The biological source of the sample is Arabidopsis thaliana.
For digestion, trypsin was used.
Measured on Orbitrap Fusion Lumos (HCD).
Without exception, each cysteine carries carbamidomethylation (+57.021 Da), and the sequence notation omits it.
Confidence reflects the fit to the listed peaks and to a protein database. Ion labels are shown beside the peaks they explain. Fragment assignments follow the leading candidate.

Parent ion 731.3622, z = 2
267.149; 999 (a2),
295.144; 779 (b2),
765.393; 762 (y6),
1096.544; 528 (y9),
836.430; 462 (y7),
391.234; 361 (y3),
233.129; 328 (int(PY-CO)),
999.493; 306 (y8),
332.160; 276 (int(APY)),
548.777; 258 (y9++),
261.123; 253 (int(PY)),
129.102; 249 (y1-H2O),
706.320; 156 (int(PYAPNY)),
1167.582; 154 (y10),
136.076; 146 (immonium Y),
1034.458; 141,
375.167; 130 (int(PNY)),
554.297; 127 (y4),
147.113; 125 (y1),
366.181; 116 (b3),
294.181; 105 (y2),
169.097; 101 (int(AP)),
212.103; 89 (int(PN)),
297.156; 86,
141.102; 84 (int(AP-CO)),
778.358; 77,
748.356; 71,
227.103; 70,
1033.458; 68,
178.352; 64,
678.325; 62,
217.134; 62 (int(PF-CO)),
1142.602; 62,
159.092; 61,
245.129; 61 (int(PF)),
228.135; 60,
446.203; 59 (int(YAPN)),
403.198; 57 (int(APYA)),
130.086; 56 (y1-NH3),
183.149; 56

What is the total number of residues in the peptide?
It contains 12 residues.

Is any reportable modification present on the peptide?
No modifications to list.

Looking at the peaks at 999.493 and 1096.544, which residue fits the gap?
gap=97.051; residue=proline (P); residue mass=97.053

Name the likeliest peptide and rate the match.
FFAPYAPNYPFK [firm]

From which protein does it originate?
UspA domain-containing protein (C24_LOCUS11137, A0A5S9X7V0), residues 31 to 42; it is shared, with other genes numbering 2.

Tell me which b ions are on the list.
b2 and b3.

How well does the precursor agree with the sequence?
The calculated m/z is 731.3637, so the error is -2.1 ppm.